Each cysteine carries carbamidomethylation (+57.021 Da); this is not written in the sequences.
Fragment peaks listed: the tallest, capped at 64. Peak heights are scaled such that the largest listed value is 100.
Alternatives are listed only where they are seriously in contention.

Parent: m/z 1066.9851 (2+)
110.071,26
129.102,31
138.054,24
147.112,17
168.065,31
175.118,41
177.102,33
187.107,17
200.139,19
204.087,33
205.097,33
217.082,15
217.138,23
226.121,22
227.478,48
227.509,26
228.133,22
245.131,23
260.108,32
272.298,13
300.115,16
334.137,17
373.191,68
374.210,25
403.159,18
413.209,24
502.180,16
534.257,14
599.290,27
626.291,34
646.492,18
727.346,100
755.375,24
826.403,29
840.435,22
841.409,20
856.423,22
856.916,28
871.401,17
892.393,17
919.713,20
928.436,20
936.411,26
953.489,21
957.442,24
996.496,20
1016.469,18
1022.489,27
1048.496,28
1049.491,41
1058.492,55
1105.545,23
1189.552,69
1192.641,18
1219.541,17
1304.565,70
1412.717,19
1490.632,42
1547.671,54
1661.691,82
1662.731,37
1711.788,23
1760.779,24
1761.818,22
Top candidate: IMQVNGWDMTMVTHDQAR (prob. 99%)
Modified residues: none | Calculated monoisotopic mass: 2131.9602 Da | Intensity explained: 45% | Cleavages seen: 14 of 17 | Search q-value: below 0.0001 | Protein: Tax1-binding protein 3 (TAX1BP3, Q3ZCD3) | Position in protein: 77-94 | Species: Bos taurus | Observed mass: 2131.956 Da
Assignments:
110.071	imm(H)
175.118	y1
200.139	int QV-CO
217.138	a2
228.133	int QV
245.131	b2
373.191	b3
374.210	y3
626.291	y5
727.346	y6
826.403	y7
936.411	y16-NH3^2
957.442	y8
1058.492	y9
1189.552	y10
1304.565	y11
1490.632	y12
1547.671	y13
1661.691	y14
1760.779	y15

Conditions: organism=Bos taurus. Sample details: strain: Holstein; material: rumen epithelium. Digestion: trypsin. Measured on Q Exactive HF (HCD).